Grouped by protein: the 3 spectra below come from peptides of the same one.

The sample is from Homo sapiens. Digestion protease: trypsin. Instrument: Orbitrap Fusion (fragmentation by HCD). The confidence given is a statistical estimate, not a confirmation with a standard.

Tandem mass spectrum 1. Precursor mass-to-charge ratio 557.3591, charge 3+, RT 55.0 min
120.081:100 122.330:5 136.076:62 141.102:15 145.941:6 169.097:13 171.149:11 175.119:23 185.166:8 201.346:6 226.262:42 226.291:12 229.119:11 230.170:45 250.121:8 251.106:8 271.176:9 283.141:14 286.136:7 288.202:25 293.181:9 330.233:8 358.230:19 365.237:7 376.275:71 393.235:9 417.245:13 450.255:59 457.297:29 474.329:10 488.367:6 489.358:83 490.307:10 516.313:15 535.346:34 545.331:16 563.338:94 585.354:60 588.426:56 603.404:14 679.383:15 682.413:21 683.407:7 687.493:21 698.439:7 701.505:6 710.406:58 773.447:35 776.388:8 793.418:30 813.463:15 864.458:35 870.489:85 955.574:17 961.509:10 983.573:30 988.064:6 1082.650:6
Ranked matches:
1. (+229.16)-QVQIDGLVVLK(+229.16) - 99%
Explained peaks: 870.489 (b6), 489.358 (y2), 376.275 (y1), 585.354 (b3), 588.426 (y3), 230.170 (tag ion), 983.573 (b7), 457.297 (b2), 687.493 (y4), 358.230 (b1), 955.574 (a7), 813.463 (b5), 330.233 (a1), 698.439 (b4), 1082.650 (b8)

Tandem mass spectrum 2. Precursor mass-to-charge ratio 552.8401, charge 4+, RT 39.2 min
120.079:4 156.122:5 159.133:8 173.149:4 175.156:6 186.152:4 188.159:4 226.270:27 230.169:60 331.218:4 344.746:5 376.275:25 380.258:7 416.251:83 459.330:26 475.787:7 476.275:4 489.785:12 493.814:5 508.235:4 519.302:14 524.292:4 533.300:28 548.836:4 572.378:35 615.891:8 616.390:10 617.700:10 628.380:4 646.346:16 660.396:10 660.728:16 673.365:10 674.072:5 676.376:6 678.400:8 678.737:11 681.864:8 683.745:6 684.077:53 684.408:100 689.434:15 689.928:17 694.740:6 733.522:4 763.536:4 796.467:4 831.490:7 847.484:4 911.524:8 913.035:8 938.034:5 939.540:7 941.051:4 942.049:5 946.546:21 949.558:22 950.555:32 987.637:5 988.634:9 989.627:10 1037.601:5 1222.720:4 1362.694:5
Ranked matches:
1. (+229.16)-EK(+229.16)DFSPEALK(+229.16)K(+229.16) - 99%
Explained peaks: 416.251 (b3++), 230.169 (tag ion), 572.378 (y6++), 533.300 (b5++), 459.330 (y4++), 376.275 (y1), 646.346 (b7++), 689.434 (y8++), 489.785 (b4++), 616.390 (y7++ iso1), 615.891 (y7++), 681.864 (b8++), 831.490 (b3), 331.218 (a1), 524.292 (b5-H2O++), 733.522 (y2), 120.079 (imm(F))

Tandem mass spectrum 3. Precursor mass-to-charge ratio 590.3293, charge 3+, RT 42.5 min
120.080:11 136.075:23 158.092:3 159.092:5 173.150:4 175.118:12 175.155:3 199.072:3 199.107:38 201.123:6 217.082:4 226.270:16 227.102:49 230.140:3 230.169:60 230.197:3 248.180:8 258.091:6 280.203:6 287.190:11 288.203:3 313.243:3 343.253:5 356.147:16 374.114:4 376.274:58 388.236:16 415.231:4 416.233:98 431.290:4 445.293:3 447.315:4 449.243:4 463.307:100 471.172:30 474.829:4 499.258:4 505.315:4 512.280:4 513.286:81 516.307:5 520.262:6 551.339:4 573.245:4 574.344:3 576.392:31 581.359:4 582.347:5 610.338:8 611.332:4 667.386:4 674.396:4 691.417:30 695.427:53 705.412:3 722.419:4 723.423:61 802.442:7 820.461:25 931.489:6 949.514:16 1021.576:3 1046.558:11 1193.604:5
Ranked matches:
1. (+229.16)-GEPPLPEEDLSK(+229.16) - 99%
Explained peaks: 463.307 (y2), 416.233 (b2), 513.286 (b3), 723.423 (b5), 230.169 (tag ion), 376.274 (y1), 695.427 (a5), 227.102 (int EP), 199.107 (int EP-CO), 576.392 (y3), 691.417 (y4), 471.172 (int PEED), 356.147 (int PEE), 949.514 (b7), 388.236 (a2), 1046.558 (y7), 287.190 (b1), 610.338 (b4), 802.442 (y5-H2O), 931.489 (y6-H2O), 201.123 (int LS), 582.347 (a4), 674.396 (y4-NH3), 445.293 (y2-H2O), 705.412 (b5-H2O)

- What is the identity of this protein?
  Eukaryotic translation initiation factor 3 subunit H (EIF3H, O15372).

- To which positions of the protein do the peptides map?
  QVQIDGLVVLK (38-48), EKDFSPEALKK (179-189), GEPPLPEEDLSK (292-303).

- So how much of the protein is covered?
  They account for 34 of the protein's 352 residues (10%).